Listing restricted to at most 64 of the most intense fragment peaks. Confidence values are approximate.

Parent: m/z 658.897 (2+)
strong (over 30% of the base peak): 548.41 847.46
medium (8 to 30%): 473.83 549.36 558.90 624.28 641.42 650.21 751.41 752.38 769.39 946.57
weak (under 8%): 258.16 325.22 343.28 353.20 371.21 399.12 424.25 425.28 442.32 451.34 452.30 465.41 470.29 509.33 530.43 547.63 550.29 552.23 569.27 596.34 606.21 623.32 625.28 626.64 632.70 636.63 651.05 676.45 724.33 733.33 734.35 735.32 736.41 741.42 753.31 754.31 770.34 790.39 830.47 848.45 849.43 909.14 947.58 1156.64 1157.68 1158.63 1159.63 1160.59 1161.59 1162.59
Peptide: TVGIVGNQPK[TMTpro]
How sure: almost certain
Next best: none found
Modifications: a TMTpro tag on K10
Explained intensity: 82%
Cleavages seen: 8 of 9
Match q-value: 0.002
Protein match: Propionyl-CoA carboxylase beta chain, mitochondrial (PCCB, P05166)
Species: Homo sapiens
Precursor neutral mass: 1315.779 Da
Peak assignments: 548.41 [y2]; 847.46 [y5]; 769.39 [b8]; 752.38 [b8-NH3]; 558.90 [y8^2]; 650.21 [precursor-H2O^2]; 946.57 [y6]; 549.36 [y2 iso1]; 751.41 [b8-H2O]; 473.83 [y6^2]; 624.28 [b7-NH3]; 641.42 [b7]; 452.30 [b5-H2O]; 790.39 [y4]; 470.29 [b5]; 451.34 [y1]; 371.21 [b4]; 753.31 [b8-NH3 iso1]; 676.45 [y3]; 770.34 [b8 iso1]; 353.20 [b4-H2O]; 343.28 [a4]; 947.58 [y6 iso1]; 509.33 [b6-H2O]; 442.32 [a5]; 623.32 [b7-H2O]; 258.16 [b3]; 625.28 [b7-NH3 iso1]

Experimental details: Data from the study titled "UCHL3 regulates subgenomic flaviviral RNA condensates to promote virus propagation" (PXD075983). Species: Homo sapiens. The sample: strain: HEK293; material: streptavidin pulldown of cell lysate; extract: biotinylated proteins (BASU proximity labelling, streptavidin enrichment); mixed conditions: ZIKV sfRNA-BoxB or control RNA motif, Zika virus or mock infection. Enzyme used for proteolysis: trypsin. Spectra from Q Exactive HF, fragmentation method CID. MS2 resolution: low (0.5 m/z tolerance).